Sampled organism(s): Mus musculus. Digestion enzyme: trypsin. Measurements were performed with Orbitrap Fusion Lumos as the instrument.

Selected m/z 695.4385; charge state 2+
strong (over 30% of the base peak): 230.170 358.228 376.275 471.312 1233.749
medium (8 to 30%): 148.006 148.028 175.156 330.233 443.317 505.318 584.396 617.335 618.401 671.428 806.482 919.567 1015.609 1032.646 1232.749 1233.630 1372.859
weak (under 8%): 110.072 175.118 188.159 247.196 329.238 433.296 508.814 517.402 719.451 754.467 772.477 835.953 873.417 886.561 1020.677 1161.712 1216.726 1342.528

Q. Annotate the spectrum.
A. 376.275: y1 +K(+229.16), 505.318: y2 +E, 618.401: y3 +L, 719.451: y4 +T, 806.482: y5 +S, 919.567: y6 +L, 1032.646: y7 +L, 358.228: b1 +(+229.16)-Q, 471.312: b2 +L, 584.396: b3 +L, 671.428: b4 +S, 772.477: b5 +T, 754.467: b5-H2O, 330.233: a1, 443.317: a2, 230.170: tag ion

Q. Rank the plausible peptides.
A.
1. (+229.16)-QLLSTLEK(+229.16) (confidence 99%)

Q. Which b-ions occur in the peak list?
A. b1, b2, b3, b4 and b5.

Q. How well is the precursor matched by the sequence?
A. The deviation from the calculated m/z of 695.4395 is -1.4 ppm.